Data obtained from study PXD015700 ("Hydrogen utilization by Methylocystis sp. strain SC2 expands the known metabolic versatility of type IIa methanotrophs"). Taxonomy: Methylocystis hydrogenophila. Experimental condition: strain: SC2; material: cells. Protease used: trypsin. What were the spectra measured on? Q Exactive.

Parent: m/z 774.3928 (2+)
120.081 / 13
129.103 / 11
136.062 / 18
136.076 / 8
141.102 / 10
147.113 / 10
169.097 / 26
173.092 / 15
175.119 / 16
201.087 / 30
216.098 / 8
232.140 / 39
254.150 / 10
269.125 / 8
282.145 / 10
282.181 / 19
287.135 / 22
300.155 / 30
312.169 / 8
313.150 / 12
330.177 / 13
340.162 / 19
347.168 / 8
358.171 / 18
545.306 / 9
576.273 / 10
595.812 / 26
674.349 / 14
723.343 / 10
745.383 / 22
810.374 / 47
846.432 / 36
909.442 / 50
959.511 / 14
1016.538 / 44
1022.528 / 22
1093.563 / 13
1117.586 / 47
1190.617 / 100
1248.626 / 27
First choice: EAVMTGLTAEAAVER
Reliability: 99%
Could also be: none
Modified residues: none
Elemental formula: C64H110N18O24S
Theoretical neutral mass: 1546.7661 Da
Intensity explained: 38%
Backbone bonds with an ion: 10 of 14
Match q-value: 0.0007
Protein: phosphoenolpyruvate--protein phosphotransferase (ptsP, A0ABX6EKM0)
Position in protein: 268-282
Neutral mass: 1546.771 Da
Ion assignments: 173.092: a2, 175.119: y1, 201.087: b2, 282.145: b3-H2O, 287.135: y2-NH3, 300.155: b3, 545.306: y5, 674.349: y6, 745.383: y7, 846.432: y8, 959.511: y9, 1016.538: y10, 1117.586: y11, 1248.626: y12